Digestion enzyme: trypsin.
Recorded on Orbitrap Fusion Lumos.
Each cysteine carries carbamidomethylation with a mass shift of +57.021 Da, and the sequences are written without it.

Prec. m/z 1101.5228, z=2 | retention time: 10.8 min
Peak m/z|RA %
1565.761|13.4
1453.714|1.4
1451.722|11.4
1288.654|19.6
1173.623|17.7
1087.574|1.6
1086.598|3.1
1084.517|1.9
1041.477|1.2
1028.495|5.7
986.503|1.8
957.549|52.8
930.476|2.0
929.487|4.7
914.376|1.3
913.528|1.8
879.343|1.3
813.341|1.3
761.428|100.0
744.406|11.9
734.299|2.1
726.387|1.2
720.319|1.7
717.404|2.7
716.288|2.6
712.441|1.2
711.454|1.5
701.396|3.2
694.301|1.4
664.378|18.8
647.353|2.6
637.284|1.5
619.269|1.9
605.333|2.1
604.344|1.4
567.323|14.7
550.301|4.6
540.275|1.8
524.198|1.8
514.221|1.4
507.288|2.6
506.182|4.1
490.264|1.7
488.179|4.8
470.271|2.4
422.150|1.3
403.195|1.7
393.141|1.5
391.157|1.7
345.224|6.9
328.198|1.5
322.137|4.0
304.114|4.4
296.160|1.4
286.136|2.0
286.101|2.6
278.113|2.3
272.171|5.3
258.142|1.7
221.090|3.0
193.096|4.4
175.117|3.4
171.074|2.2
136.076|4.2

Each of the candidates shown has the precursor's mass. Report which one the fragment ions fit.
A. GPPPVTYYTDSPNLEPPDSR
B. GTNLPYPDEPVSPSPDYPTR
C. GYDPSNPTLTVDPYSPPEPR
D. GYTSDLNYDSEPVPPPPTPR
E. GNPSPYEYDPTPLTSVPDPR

D, GYTSDLNYDSEPVPPPPTPR.

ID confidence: 99%
Annotated peaks: 136.076 = imm(Y) | 175.117 = y1+ | 193.096 = a2+ | 221.090 = b2+ | 272.171 = y2+ | 278.113 = NY internal | 286.101 = TSD-H2O internal | 296.160 = PPT internal | 304.114 = TSD internal | 322.137 = b3+ | 391.157 = b4-H2O+ | 393.141 = NYD internal | 470.271 = y4+ | 490.264 = PPPPT internal | 506.182 = b5-H2O+ | 524.198 = b5+ | 550.301 = y5-NH3+ | 567.323 = y5+ | 619.269 = b6-H2O+ | 637.284 = b6+ | 647.353 = y6-NH3+ | 664.378 = y6+ | 734.299 = b7-NH3+ | 744.406 = y7-NH3+ | 761.428 = y7+ | 914.376 = b8+ | 957.549 = y9+ | 1086.598 = y10+ | 1173.623 = y11+ | 1288.654 = y12+ | 1451.722 = y13+ | 1565.761 = y14+